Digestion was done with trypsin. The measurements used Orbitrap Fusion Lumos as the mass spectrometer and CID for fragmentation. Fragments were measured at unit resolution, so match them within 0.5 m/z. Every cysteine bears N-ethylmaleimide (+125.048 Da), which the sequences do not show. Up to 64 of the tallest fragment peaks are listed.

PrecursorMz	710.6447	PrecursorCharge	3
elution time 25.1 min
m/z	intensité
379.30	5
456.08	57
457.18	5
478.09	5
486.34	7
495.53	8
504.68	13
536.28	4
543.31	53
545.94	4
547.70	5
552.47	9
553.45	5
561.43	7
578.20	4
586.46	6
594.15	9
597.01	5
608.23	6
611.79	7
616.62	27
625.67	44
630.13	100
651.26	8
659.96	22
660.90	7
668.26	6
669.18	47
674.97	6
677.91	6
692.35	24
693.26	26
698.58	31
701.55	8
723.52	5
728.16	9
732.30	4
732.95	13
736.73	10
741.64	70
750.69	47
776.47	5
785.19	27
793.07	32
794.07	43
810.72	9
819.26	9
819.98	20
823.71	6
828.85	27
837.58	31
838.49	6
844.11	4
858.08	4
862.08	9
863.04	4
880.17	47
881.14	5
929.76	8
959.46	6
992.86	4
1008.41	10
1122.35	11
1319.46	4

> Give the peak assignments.
y4 at 456.08; y5 at 543.31; y6 at 630.13; y7 at 793.07; y8 at 880.17; y9 at 1008.41; y9^2 at 504.68; b7 at 858.08; b9 at 1122.35; b10^2 at 625.67; b11^2 at 669.18; b12^2 at 750.69; b13^2 at 794.07; b14^2 at 837.58; b16^2 at 929.76; b9-18^2 at 552.47; b10-18^2 at 616.62; b11-18 at 1319.46; b12-18^2 at 741.64; b13-18^2 at 785.19; b14-18^2 at 828.85; y4 M+1 at 457.18; y8 M+1 at 881.14

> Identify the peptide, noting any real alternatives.
SGCVRDDTYQSYSSPSPR
Chance of being right: 0.99

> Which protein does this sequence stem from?
Scavenger receptor cysteine-rich domain-containing protein DMBT1 (Dmbt1, Q60997), residues 1939 to 1956.

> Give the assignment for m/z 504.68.
mz=504.68; ion=y9^2; description=the last 9 residues (QSYSSPSPR), charge 2+

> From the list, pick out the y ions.
y4, y5, y6, y7, y8 and y9.